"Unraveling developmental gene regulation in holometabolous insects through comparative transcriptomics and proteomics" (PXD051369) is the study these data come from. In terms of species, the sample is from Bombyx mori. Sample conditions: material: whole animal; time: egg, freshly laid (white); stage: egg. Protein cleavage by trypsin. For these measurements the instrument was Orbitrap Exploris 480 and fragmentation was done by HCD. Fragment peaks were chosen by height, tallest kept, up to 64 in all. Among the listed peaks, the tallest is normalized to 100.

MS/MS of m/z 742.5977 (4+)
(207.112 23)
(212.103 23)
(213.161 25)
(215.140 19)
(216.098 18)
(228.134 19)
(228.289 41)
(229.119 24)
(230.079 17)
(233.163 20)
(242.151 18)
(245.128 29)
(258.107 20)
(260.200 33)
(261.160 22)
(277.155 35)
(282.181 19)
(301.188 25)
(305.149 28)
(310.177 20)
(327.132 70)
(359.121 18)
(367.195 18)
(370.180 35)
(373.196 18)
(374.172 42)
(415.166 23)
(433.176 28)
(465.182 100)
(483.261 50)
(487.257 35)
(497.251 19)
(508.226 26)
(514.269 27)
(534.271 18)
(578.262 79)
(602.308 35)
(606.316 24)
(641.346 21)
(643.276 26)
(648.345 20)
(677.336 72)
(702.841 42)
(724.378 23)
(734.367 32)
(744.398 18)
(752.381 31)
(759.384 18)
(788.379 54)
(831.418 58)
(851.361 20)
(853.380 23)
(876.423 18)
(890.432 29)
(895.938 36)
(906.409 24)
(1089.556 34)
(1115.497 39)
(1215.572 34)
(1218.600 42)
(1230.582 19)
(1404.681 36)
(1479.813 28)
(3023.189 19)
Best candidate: [Acetyl]-VYC[Carbamidomethyl]LVGDGEAAEGSIWESLHFASHYK
Probability correct: 0.90
Theoretical neutral mass: 2966.3545 Da; Cleavages seen: 15 of 25; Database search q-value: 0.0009; Protein match: transketolase (692848, Q2F645); Residues: 146-171; Protein's organism: Bombyx mori; Residues whose order the peaks leave open: V1-Y2, D7-G8, E9-A11, G13-S14, S18-H20, F21-A22, S23-H24, Y25-K26
Peak annotations:
ion	m/z
y2 +YK	310.18
y4 +SH	534.27
y6 +FA	752.38
y9 +SLH	1089.56
y10 +E	1218.60
y11 +W	1404.68
y11++	702.84
y12++ +I	759.38
y14++ +GS	831.42
y15++ +E	895.94
b2 +[Acetyl]-VY	305.15
b3 +C[Carbamidomethyl]	465.18
b4 +L	578.26
b5 +V	677.34
b6 +G	734.37
b8 +DG	906.41
a2	277.16
internal GDG	230.08
internal GDGE	359.12
internal C[Carbamidomethyl]LV	373.20